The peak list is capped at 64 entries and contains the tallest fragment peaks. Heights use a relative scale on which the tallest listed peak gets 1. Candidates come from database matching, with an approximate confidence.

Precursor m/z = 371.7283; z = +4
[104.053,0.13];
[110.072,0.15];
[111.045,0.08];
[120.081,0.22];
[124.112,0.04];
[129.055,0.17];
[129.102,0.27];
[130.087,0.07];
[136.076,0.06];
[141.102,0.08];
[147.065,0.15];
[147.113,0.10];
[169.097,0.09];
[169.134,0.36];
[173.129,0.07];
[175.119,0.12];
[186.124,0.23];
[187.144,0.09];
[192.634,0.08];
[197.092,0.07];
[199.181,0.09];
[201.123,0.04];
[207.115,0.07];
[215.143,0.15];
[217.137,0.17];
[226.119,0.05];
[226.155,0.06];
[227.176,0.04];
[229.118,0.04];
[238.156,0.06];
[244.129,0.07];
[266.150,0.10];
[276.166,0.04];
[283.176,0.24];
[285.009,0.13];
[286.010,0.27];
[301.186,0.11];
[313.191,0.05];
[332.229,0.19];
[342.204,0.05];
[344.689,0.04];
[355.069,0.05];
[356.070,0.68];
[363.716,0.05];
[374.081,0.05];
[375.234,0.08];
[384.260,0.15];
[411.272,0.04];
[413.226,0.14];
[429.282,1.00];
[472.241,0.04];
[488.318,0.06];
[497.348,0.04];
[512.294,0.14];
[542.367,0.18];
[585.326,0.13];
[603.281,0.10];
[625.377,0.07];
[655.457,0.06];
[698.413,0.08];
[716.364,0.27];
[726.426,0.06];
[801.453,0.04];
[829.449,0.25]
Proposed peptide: LMDKVELLLPK(cam)K, 0.90
Mods: carbamidomethylation on K11
Formula: C68H122N16O18S
Mass error: -0.2 ppm
Matched intensity: 35%
Cleavages seen: 6 of 11
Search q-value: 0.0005
Protein match: Mitochondrial pyruvate carrier 2 (Mpc2, Q9D023)
Taxon: Mus musculus
Neutral mass: 1482.884 Da
Peak annotations: y3 429.282, b6 716.364, y1-H2O 129.102, b7 829.449, y2 332.229, y4 542.367, a2 217.137, y3^2 215.143, imm(M) 104.053, y1 147.113, y1-NH3 130.087, int. VEL 342.204, y3-H2O 411.272, a7 801.453, int. DKVE 472.241

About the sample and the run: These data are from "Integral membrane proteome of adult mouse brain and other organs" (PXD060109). Source species: Mus musculus. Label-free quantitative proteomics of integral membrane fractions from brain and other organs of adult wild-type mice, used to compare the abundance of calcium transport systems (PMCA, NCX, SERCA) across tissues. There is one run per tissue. Sample conditions: genotype: wild type; material: kidney; extract: integral membrane fraction (carbonate-extracted); time: adult. Protease: trypsin.